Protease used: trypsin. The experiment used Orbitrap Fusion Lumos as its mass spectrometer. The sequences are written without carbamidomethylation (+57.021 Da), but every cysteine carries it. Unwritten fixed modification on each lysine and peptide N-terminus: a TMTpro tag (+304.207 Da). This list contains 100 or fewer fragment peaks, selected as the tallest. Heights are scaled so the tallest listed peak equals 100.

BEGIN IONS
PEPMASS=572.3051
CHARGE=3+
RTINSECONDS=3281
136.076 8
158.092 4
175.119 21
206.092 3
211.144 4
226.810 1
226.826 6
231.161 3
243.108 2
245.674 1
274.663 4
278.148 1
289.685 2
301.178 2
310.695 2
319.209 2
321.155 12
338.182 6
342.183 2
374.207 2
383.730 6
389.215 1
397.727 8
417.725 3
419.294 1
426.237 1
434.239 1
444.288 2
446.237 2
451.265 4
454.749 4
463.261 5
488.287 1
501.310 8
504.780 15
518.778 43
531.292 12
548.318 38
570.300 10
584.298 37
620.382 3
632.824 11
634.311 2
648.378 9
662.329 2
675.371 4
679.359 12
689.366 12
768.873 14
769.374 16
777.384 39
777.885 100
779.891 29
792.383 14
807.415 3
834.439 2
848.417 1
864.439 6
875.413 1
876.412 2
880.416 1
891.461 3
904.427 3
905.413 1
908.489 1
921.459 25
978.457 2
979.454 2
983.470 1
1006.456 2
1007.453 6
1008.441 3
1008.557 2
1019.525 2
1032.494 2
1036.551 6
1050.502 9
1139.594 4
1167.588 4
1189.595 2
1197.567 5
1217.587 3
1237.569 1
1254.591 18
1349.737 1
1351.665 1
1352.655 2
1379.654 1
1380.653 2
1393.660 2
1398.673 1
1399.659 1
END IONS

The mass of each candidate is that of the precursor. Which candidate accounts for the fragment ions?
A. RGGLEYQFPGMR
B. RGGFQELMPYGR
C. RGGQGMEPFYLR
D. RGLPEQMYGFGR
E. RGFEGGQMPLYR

Answer E: RGFEGGQMPLYR.

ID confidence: 99%
Assignments: 136.076 -> immonium Y; 158.092 -> y1-17; 175.119 -> y1; 211.144 -> int. PL; 231.161 -> b1^2+; 243.108 -> int. GGQ; 274.663 -> y4^2+; 321.155 -> y2-17; 338.182 -> y2; 342.183 -> int. MPL; 374.207 -> int. PLY; 389.215 -> b4-17^2+; 397.727 -> b4^2+; 417.725 -> b5-17^2+; 426.237 -> b5^2+; 434.239 -> y3-17; 446.237 -> b6-17^2+; 451.265 -> y3; 454.749 -> b6^2+; 501.310 -> b2-17; 518.778 -> b7^2+; 531.292 -> y4-17; 548.318 -> y4; 584.298 -> b8^2+; 632.824 -> b9^2+; 648.378 -> b3-17; 662.329 -> y5-17; 679.359 -> y5; 689.366 -> b10^2+; 807.415 -> y6; 834.439 -> b5-17; 864.439 -> y7; 891.461 -> b6-17; 904.427 -> y8-17; 908.489 -> b6; 921.459 -> y8; 1008.557 -> a7; 1019.525 -> b7-17; 1032.494 -> y9-18; 1036.551 -> b7; 1050.502 -> y9; 1139.594 -> a8; 1167.588 -> b8; 1197.567 -> y10; 1237.569 -> y11-17; 1254.591 -> y11